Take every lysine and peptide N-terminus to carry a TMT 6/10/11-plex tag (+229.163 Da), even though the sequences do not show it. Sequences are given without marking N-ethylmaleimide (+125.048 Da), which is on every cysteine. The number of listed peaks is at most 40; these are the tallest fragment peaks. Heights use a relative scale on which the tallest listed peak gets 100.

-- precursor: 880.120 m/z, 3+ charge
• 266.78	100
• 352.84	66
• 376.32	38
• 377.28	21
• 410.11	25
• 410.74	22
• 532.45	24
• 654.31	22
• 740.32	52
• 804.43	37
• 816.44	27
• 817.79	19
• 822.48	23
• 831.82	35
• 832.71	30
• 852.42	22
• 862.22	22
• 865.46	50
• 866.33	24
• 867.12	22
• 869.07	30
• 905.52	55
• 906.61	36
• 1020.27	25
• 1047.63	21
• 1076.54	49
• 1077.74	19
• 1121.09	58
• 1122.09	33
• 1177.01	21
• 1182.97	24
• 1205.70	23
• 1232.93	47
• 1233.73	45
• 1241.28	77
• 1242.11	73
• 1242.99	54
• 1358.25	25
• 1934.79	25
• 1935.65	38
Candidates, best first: {"GFTTCIVTNNWLDDGDKR": 0.99}
Mods: only the fixed ones
Cleavages seen: 8 of 17
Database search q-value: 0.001
Taxon: Mus musculus
Order taken from the database: F2-I6, T8-W11, L12-D13, G15-D16
Labelled peaks:
266.78,y2²⁺
352.84,y4²⁺
410.11,y5²⁺
532.45,y2
822.48,y12-H2O²⁺
831.82,y12²⁺
1047.63,y7
1076.54,b7
1177.01,y17²⁺
1232.93,b17²⁺
1934.79,b14

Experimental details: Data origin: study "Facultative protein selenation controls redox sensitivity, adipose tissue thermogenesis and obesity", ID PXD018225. This one is from Mus musculus. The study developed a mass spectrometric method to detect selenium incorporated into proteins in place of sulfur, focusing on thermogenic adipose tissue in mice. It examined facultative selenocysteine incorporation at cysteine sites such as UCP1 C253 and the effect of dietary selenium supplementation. Proteins were proteolysed with trypsin. Data were collected with CID fragmentation on LTQ Orbitrap Velos. Fragment tolerance: 0.5 m/z.